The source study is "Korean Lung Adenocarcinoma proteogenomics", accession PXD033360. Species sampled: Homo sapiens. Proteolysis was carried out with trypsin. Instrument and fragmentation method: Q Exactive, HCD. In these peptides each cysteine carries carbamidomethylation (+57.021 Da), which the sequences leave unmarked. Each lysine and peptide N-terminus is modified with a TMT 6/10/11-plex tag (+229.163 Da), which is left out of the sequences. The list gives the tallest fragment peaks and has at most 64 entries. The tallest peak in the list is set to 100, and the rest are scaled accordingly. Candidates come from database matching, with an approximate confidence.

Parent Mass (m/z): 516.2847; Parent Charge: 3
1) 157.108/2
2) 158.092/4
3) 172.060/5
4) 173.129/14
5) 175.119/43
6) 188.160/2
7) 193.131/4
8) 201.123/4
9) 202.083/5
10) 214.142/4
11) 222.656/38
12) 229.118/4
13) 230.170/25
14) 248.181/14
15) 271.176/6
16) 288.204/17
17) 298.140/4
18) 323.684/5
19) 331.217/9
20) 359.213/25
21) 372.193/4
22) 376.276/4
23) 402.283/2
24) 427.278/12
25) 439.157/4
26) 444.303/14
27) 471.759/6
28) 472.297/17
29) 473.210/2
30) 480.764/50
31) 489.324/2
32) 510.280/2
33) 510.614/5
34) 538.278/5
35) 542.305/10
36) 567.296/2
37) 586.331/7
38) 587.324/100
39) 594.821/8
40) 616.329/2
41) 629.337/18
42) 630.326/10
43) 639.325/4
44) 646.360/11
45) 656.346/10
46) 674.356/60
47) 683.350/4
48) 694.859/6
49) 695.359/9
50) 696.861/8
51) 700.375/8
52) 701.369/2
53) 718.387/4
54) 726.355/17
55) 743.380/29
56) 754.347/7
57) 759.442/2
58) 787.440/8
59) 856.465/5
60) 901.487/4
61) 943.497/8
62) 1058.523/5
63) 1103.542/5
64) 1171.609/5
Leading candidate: ELDSLNSDRLR (near certain, 99%)
Chemical formula: C61[13C]4H112N19[15N]O23; Error: +0.6 ppm; Bonds covered: 9 of 10; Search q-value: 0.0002; Protein: D-beta-hydroxybutyrate dehydrogenase, mitochondrial (BDH1, Q02338); Location: 98-108; Observed mass: 1545.832 Da; Stretches of unproven order: S7-D8
Peaks accounted for: 587.324 -> b_3+ | 674.356 -> b_4+ | 480.764 -> y_8++ | 175.119 -> y_1+ | 222.656 -> y_3++ | 743.380 -> y_6-NH3+ | 359.213 -> b_1+ | 230.170 -> tag ion | 629.337 -> y_5-NH3+ | 472.297 -> b_2+ | 288.204 -> y_2+ | 444.303 -> y_3+ | 173.129 -> internal-SL-CO | 427.278 -> y_3-NH3+ | 646.360 -> y_5+ | 630.326 -> b_9++ | 542.305 -> y_4-NH3+ | 656.346 -> b_4-H2O+ | 331.217 -> a_1+ | 787.440 -> b_5+ | 594.821 -> y_10++ | 943.497 -> y_8-NH3+ | 471.759 -> y_8-H2O++ | 271.176 -> y_2-NH3+ | 1058.523 -> y_9-NH3+ | 856.465 -> y_7-NH3+ | 323.684 -> y_5++ | 510.614 -> p-NH3+++ | 1103.542 -> b_8+ | 538.278 -> y_9++ | 202.083 -> internal-NS | 1171.609 -> y_10-NH3+ | 201.123 -> internal-SL | 158.092 -> y_1-NH3+ | 901.487 -> b_6+ | 372.193 -> y_6-NH3++ | 229.118 -> internal-LD | 214.142 -> y_3-NH3++ | 157.108 -> y_1-H2O+ | 510.280 -> p-H2O+++ | 759.442 -> a_5+ | 473.210 -> internal-NSDR